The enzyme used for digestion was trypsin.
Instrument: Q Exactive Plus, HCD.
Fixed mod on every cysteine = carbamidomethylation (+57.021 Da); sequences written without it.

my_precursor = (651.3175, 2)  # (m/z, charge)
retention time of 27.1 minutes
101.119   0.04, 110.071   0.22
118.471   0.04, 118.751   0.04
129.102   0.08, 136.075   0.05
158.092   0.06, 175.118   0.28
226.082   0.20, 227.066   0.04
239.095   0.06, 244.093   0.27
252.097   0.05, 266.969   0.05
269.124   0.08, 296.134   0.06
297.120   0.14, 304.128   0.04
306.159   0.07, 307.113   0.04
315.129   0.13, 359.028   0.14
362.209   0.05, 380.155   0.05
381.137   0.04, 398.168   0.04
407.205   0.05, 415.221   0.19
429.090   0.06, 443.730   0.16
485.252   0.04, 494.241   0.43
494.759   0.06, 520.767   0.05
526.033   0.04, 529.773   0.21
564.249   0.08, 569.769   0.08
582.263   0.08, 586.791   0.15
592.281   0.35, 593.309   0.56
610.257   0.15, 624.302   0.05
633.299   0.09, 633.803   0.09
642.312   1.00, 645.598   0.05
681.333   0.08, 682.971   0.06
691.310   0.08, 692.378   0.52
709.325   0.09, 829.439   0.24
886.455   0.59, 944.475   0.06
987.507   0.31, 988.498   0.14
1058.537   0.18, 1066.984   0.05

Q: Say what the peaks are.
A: y1 +R at 175.118, y2 +M at 306.159, y3 +T at 407.205, y4 +S at 494.241, y5 +V at 593.309, y6 +V at 692.378, y7 +H at 829.439, y7^2+ at 415.221, y8 +G at 886.455, y8^2+ at 443.730, y9 +T at 987.507, y10 +A at 1058.537, y10^2+ at 529.773, y11^2+ +N at 586.791, b2 +EN at 244.093, b3 +A at 315.129, b6 +TGH at 610.257, b7 +V at 709.325, y1-NH3 at 158.092, y9-H2O^2+ at 485.252, y10-H2O^2+ at 520.767, b2-H2O at 226.082, b2-NH3 at 227.066, b3-H2O at 297.120, b4-H2O at 398.168, b7-H2O at 691.310, a6 at 582.263, a7 at 681.333, prec-H2O^2+ at 642.312, internal TGH at 296.134, Imm-H at 110.071

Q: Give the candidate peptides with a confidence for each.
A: ENATGHVVSTMR
P(correct): 99%
Alternative assignments: none in contention

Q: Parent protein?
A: Cyclic nucleotide-binding domain-containing protein (AXG93_4620s1370, A0A176VY60), residues 140 to 151 (not unique: other genes encoding it, 1).